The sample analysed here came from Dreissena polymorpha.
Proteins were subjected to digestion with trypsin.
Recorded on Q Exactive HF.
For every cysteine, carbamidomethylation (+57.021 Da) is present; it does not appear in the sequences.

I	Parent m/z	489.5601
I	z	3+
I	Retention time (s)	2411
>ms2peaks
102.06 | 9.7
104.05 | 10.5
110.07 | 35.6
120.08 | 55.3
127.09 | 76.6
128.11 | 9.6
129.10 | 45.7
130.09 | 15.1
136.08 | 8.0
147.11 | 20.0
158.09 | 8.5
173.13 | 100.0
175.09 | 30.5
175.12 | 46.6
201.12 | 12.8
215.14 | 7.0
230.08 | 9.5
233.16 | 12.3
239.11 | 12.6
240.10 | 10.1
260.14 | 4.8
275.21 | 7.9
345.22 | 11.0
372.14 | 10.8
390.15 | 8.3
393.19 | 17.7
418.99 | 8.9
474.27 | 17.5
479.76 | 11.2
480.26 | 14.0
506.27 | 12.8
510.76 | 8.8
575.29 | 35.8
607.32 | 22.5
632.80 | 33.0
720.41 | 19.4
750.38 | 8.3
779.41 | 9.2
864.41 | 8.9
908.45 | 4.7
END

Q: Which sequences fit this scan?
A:
- AMDERNFEEAVR | 0.99

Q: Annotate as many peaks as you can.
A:
m/z 102.06: Imm-E
m/z 104.05: Imm-M
m/z 120.08: Imm-F
m/z 158.09: y1-NH3
m/z 175.09: a2
m/z 175.12: y1
m/z 345.22: y3
m/z 474.27: y4
m/z 510.76: y8^2
m/z 575.29: y9^2
m/z 632.80: y10^2
m/z 750.38: y6
m/z 864.41: y7